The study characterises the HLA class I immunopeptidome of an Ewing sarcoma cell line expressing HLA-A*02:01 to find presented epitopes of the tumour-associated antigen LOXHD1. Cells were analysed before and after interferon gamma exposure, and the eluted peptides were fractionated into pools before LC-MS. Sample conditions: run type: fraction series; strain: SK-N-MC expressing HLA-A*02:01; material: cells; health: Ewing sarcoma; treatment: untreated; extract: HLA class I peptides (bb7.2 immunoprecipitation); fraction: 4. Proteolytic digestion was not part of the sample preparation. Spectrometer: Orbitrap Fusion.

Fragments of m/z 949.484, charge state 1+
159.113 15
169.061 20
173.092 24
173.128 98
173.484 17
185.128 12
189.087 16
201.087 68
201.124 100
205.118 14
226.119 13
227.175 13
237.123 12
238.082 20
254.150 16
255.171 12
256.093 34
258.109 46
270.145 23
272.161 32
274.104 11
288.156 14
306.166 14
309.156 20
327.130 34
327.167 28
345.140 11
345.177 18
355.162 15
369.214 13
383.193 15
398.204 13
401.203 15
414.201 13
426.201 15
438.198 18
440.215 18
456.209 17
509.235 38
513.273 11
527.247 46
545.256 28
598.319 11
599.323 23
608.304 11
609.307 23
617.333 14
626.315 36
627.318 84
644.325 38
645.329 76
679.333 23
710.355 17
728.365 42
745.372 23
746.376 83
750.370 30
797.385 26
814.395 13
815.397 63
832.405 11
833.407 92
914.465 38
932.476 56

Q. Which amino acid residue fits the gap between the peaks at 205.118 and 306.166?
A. That is a gap of 101.048, so it matches threonine (T) (residue mass 101.048).

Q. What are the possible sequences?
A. SLAEGSVTSV [confident]

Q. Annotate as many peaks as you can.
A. 173.128 a2 | 201.124 b2 | 205.118 y2 | 256.093 internal EGS-H2O | 258.109 internal AEG | 272.161 b3 | 274.104 internal EGS | 288.156 y3-H2O | 306.166 y3 | 345.140 internal AEGS | 345.177 internal GSVT | 401.203 b4 | 440.215 b5-H2O | 527.247 b6-H2O | 545.256 b6 | 626.315 b7-H2O | 644.325 b7 | 745.372 b8 | 814.395 b9-H2O | 832.405 b9

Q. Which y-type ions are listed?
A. y2 and y3.

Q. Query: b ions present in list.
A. b2, b3, b4, b6, b7, b8 and b9.